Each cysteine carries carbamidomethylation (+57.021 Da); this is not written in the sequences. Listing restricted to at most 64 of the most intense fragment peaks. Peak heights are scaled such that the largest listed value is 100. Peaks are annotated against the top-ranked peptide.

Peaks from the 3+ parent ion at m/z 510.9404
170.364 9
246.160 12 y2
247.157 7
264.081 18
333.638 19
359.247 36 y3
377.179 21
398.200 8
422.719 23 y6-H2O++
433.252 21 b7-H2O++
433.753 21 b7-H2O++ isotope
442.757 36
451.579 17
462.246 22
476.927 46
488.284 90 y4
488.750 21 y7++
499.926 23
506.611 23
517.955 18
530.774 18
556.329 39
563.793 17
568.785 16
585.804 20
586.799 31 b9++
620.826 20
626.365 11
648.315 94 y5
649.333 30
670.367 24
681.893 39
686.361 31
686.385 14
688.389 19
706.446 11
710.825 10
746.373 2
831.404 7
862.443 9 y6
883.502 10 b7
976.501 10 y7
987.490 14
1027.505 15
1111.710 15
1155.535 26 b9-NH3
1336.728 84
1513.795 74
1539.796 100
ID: RGLEVNK(+86.04)CEIAR
Estimated confidence: 90%
Molecular formula: C63H111N21O21S
Theoretical neutral mass: 1529.7984 Da
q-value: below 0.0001
Source protein: Coronin-1A (Coro1a, O89053)
Protein positions: 325-336
Species: Mus musculus
Observed mass: 1529.799 Da
Order not fixed by the main ion series: R1-V5, A11-R12

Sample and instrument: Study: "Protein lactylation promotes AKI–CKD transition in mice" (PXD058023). Sample: Mus musculus. The protease here was trypsin. Run on timsTOF Pro. Where isotope peaks gave a fragment's charge, it was converted to its singly charged m/z.